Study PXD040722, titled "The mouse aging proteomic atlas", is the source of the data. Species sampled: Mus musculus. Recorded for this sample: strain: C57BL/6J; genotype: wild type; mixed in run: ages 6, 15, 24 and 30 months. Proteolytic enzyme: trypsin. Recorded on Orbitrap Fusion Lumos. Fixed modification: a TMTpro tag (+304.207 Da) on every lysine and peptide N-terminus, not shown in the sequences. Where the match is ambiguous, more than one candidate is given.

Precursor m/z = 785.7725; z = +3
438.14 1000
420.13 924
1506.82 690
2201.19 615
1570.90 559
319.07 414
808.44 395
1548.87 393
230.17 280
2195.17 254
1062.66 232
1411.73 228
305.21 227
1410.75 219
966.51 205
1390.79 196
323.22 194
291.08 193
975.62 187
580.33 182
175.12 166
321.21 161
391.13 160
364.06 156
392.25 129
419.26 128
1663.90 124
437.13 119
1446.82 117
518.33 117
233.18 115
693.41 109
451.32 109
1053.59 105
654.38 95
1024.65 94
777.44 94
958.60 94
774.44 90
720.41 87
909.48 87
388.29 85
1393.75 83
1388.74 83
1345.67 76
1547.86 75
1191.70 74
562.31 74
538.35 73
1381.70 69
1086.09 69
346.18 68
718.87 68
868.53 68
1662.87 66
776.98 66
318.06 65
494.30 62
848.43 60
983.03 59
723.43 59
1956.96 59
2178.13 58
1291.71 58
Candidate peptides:
* STSIDTGPTESPASLKR (confidence 0.99)
Modifications: only the fixed ones | Monoisotopic mass: 2354.2938 Da | Mass error: +0.8 ppm | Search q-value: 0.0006 | Observed mass: 2354.296 Da | Order not shown by the fragments: T2-S3, P8-T9, P12-K16
Labelled peaks: y1 175.12; whole tag 305.21; b1 392.25; b3-H2O 562.31; b3 580.33; b4 693.41; y12++ 774.44; b5 808.44; b6 909.48; y6-NH3 958.60; b7 966.51; y6 975.62; y7 1062.66; y8 1191.70; y11 1446.82; y12 1547.86